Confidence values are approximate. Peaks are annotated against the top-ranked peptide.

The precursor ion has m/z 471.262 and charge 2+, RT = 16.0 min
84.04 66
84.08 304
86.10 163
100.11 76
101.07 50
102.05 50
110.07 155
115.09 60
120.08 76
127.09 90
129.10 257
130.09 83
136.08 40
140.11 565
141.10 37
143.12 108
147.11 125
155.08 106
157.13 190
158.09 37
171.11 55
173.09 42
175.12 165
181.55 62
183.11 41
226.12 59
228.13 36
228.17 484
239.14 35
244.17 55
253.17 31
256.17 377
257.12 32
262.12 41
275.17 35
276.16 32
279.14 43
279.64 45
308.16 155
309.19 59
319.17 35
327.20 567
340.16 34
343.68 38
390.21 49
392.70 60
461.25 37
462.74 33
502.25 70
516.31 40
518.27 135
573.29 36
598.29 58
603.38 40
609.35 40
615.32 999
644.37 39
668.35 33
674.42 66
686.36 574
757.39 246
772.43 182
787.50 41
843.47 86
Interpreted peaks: internal-PG-CO at 127.09; internal-PG at 155.08; a1 at 157.13; y1-NH3 at 158.09; y1 at 175.12; internal-APG at 226.12; a2 at 228.17; b2-NH3 at 239.14; b2 at 256.17; internal-GAAG at 257.12; y7++ at 308.16; b3-H2O at 309.19; y3 at 319.17; b3 at 327.20; y8++ at 343.68; y4 at 390.21; y5 at 461.25; y6 at 518.27; y7-NH3 at 598.29; y7 at 615.32; y8-H2O at 668.35; y8 at 686.36; y9 at 757.39
Proposed sequence: K[+56.0262]AAPGAAGSR 85%
Modifications: propionylation on K1 | Chemical formula: C39H68N14O13 | Explained intensity: 57% | From protein: Histone H1.10 (H1-10, Q92522) | Protein positions: 146-155 | Measured neutral mass: 940.509 Da

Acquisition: The study covers Escherichia coli and Homo sapiens. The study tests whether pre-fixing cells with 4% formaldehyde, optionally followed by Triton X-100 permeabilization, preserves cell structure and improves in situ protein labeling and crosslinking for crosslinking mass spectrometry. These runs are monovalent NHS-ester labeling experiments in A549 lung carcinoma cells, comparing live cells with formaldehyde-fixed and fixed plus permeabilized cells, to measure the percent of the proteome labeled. The sample: strain: A549; material: cells; treatment: 4% formaldehyde fixation; dose: 1 mM labeling reagent; time: 30 min labeling; medium: Ham's F-12K with 10% FBS. Cleaved with trypsin. Tandem mass spectra were obtained on Orbitrap Eclipse by means of HCD fragmentation.